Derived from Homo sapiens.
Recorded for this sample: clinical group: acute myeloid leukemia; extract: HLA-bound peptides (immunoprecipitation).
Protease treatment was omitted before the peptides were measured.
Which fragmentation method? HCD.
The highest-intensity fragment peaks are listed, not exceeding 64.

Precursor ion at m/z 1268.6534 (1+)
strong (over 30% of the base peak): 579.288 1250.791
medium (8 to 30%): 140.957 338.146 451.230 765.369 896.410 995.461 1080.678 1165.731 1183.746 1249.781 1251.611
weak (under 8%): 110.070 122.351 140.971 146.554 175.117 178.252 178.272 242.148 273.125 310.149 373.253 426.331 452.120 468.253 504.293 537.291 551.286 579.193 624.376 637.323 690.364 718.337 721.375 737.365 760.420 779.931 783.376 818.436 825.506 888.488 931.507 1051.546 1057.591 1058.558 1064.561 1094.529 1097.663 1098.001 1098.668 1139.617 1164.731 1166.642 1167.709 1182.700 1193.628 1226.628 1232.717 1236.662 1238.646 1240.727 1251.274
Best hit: [+42.0106]-SAHLQWMVVR
P(correct): 99%
Formula: C57H89N17O14S
Theoretical neutral mass: 1267.6496 Da
Precursor mass error: -2.7 ppm
Intensity explained: 41%
Bond coverage: 8 of 9
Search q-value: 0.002
Source protein: Large ribosomal subunit protein eL28 (RPL28, P46779)
Species: Homo sapiens
Measured neutral mass: 1267.646 Da
Peak assignments: {"110.07": "H immonium", "175.12": "y1", "310.15": "a3", "338.15": "b3", "373.25": "y3", "451.23": "b4", "504.29": "y4", "579.29": "b5", "690.36": "y5", "737.37": "a6", "765.37": "b6", "818.44": "y6", "896.41": "b7", "931.51": "y7", "995.46": "b8", "1051.55": "y8-NH3", "1094.53": "b9", "1139.62": "y9", "1251.61": "parent-NH3"}